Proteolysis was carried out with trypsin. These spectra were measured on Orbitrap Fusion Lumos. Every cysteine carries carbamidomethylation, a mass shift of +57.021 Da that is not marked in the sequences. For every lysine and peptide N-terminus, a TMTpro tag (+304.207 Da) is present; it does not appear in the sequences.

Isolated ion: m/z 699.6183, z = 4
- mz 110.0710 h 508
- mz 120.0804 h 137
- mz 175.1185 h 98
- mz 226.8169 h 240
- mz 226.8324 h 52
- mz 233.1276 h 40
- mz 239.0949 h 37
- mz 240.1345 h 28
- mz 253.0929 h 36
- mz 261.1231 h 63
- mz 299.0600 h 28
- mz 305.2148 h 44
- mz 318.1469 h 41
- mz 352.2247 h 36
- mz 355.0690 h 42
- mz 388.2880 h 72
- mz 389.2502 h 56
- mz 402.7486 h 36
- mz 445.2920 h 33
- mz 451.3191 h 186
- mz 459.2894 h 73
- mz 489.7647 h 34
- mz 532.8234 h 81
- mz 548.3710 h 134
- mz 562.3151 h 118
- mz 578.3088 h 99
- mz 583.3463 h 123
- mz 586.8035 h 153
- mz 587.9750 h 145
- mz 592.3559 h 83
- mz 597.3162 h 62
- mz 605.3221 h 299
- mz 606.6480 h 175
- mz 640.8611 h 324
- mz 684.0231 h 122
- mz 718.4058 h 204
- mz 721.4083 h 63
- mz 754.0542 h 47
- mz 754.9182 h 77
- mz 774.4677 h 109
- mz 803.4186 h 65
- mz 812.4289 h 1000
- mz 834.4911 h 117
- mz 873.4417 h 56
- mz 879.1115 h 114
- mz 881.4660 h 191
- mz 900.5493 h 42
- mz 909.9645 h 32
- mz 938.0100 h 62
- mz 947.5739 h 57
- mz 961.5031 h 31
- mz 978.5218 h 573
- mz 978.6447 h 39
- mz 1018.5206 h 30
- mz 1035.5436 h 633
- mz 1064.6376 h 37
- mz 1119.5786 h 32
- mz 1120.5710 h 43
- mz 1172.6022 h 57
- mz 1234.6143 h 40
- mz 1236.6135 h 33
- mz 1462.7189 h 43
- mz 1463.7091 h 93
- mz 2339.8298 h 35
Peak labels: 175.1185 y1 +R, 389.2502 y3 +TL, 605.3221 y5 +SE, 718.4058 y6 +I, 881.4660 y7 +Y, 978.5218 y8 +P, 489.7647 y8^2, 1035.5436 y9 +G, 1172.6022 y10 +H, 586.8035 y10^2, 352.2247 b3^2 +RIE, 402.7486 b4^2 +T, 459.2894 b5^2 +L, 1064.6376 b6 +F, 532.8234 b6^2, 583.3463 b7^2 +T, 640.8611 b8^2 +N[+0.9840], 754.9182 b10^2 +DL, 812.4289 b11^2 +D, 606.6480 b13^3 +HG, 961.5031 y8-17, 1018.5206 y9-17, 900.5493 b5-17, 803.4186 b11-18^2, 233.1276 int PY-28, 253.0929 int DH, 261.1231 int PY, 110.0710 immonium H, 120.0804 immonium F, 305.2148 intact tag
Peptide: RIETLFTN[+0.9840]DLDHGPYISETLR (prob. 0.99)
Elemental formula: C118[13C]7H196N30[15N]2O40 | Calculated monoisotopic mass: 2794.4462 Da | Precursor error: -0.8 ppm | Order not fixed by the main ion series: R1-E3, D9-L10, S17-E18, T19-L20